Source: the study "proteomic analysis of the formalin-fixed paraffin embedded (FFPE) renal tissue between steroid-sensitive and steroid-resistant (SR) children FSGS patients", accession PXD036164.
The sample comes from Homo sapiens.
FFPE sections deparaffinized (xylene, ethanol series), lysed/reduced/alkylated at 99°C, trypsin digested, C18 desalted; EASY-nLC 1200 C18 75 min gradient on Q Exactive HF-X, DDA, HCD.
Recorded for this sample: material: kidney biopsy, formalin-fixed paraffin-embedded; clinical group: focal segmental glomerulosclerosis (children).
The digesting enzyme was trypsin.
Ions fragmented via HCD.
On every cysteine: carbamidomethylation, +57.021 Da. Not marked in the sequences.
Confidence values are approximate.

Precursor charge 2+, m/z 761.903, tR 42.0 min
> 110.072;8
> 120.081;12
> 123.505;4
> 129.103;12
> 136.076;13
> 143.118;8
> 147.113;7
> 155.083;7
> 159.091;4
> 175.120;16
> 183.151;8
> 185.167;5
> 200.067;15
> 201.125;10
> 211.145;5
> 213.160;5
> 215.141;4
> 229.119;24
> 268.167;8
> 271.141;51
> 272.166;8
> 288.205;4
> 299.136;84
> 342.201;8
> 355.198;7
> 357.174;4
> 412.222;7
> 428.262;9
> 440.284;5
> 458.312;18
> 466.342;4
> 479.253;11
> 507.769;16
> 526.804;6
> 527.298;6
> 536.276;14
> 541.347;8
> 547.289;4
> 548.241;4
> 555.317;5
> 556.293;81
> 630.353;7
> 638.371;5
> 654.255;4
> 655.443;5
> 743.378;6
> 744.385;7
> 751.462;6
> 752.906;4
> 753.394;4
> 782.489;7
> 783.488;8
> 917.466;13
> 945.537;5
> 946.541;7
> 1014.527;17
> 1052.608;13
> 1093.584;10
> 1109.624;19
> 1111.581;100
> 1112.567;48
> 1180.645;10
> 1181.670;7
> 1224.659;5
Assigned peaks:
* 175.120 = y_1
* 288.205 = y_2
* 458.312 = y_4
* 630.353 = y_6
* 917.466 = y_9
* 1014.527 = y_10
* 507.769 = y_10 2+
* 1111.581 = y_11
* 556.293 = y_11 2+
* 1224.659 = y_12
* 200.067 = b_2
* 299.136 = b_3
* 412.222 = b_4
* 547.289 = y_11-H2O 2+
* 271.141 = a_3
* 753.394 = parent-NH3 2+
* 155.083 = internal-PG
* 183.151 = internal-LP-CO
* 185.167 = internal-VL-CO
* 201.125 = internal-DI-CO
* 211.145 = internal-LP
* 213.160 = internal-VL
* 229.119 = internal-DI
Best match: (fo)-GNVLPPGTEGDIGIR, 85%
Calculated mass: 1521.7787 Da
Bonds covered: 9 of 14
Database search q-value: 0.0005
Stretches of unproven order: G1-N2, G7-E9, G10-D11, I12-G13